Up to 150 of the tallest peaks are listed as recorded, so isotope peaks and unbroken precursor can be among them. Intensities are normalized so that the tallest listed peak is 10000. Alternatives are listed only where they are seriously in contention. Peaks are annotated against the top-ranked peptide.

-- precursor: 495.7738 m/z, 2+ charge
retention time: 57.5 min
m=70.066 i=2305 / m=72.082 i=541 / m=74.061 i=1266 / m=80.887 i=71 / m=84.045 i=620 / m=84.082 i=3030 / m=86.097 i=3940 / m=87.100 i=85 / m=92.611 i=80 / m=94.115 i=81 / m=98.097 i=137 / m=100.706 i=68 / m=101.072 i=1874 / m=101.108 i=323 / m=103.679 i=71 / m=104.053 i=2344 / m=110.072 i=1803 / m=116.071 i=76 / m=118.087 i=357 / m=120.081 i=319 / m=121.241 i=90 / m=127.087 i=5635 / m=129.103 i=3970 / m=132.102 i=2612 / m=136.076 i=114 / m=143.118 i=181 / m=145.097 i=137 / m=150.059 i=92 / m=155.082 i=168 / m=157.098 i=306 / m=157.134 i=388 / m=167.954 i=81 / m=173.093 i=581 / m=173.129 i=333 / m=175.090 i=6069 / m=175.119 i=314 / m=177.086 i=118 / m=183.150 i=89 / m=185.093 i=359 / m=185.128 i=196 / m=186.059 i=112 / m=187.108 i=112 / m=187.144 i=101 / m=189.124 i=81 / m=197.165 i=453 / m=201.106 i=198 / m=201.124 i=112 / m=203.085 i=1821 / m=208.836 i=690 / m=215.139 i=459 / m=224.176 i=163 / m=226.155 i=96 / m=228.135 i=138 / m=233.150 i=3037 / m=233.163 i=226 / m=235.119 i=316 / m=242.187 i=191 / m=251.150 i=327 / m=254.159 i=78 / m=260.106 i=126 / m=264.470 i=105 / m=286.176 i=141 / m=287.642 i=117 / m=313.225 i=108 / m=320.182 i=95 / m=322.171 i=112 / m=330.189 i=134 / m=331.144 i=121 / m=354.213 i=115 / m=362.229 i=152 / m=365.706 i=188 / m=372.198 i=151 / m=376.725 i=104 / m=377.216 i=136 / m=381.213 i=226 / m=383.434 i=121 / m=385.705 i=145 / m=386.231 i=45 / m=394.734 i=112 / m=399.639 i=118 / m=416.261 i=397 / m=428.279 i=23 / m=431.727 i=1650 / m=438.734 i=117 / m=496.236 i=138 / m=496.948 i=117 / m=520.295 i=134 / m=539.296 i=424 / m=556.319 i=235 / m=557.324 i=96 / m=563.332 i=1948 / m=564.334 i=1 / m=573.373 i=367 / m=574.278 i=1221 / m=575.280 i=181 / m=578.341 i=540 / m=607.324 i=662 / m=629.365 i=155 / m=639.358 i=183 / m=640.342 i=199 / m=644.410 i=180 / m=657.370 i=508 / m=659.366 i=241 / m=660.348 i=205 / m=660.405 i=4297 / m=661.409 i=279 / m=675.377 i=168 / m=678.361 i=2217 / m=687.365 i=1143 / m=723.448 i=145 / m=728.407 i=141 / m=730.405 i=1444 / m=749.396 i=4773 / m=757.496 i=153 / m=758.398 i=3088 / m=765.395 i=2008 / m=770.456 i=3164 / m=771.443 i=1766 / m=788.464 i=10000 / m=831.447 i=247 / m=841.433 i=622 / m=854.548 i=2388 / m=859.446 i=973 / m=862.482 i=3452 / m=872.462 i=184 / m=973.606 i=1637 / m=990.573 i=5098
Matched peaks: 132.102 y1; 233.150 y2; 573.373 y5; 660.405 y6; 788.464 y7; 394.734 y7(2+); 203.085 b2; 331.144 b3; 574.278 b5; 287.642 b5(2+); 687.365 b6; 758.398 b7; 859.446 b8; 215.139 y2-18; 286.176 y3-18; 770.456 y7-18; 771.443 y7-17; 841.433 b8-18; 175.090 a2; 659.366 a6; 730.405 a7; 831.447 a8; 145.097 int. AT-28; 155.082 int. AT-18; 157.134 int. LA-28; 173.093 int. AT; 185.128 int. LA; 260.106 int. MQ; 372.198 int. QSR; 74.061 immonium T; 84.045 immonium Q-17; 86.097 immonium L/I; 101.072 immonium Q; 104.053 immonium M; 87.100 immonium L/I M+1; 575.280 b5 M+1; 661.409 y6 M+1
Interpretation: AMQSRLATL
ID confidence: confident
Other candidates: -
Theoretical neutral mass: 989.5328 Da | Matched intensity: 50% | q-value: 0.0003 | Observed mass: 989.533 Da

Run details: The sample under study is from Homo sapiens. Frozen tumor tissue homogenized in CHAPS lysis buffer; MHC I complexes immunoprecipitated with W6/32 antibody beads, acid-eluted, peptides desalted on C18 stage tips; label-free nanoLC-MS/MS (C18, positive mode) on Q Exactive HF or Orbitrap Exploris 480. Sample conditions: material: lung tumor tissue; clinical group: non-small cell lung carcinoma; extract: MHC class I immunoprecipitation (W6/32), eluted peptides. No protease step here; the peptides were measured undigested.